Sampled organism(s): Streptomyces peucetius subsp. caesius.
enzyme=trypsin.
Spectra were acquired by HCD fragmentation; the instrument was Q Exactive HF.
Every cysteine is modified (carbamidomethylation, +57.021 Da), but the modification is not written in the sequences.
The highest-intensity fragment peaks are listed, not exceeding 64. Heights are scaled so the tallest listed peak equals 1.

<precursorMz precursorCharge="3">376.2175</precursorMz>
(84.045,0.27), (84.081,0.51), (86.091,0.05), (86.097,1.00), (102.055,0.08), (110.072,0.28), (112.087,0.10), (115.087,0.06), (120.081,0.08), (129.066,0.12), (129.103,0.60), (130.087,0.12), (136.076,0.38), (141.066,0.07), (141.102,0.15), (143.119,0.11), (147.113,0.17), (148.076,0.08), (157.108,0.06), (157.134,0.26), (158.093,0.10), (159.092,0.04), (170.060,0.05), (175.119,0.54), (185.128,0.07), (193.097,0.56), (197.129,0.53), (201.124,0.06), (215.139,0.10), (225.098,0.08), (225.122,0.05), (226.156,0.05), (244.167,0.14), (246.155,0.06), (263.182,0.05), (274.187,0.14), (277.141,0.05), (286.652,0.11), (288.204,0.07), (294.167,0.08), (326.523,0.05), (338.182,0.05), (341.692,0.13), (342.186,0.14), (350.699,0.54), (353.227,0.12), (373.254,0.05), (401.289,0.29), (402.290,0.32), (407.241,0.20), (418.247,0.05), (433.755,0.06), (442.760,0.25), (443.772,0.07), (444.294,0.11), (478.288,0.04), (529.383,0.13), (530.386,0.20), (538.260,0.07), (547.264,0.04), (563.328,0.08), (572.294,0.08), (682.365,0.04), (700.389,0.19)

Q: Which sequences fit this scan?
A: ELALHRYPK
Confidence: very high
Also possible: none in contention

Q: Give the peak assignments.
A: immonium E-H2O = 84.045, immonium K-NH3 = 84.081, immonium L/I = 86.097, a_1 = 102.055, immonium H = 110.072, immonium R-NH3 = 112.087, y_1-H2O = 129.103, y_1-NH3 = 130.087, immonium Y = 136.076, y_1 = 147.113, a_2 = 215.139, b_2-H2O = 225.122, y_2-H2O = 226.156, y_2 = 244.167, y_5-NH3²⁺ = 342.186, y_5²⁺ = 350.699, y_6²⁺ = 407.241, y_7²⁺ = 442.760, int ALHR = 478.288, y_4 = 563.328, y_5 = 700.389

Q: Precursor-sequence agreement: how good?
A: Expected m/z 376.2171; deviation +1.1 ppm.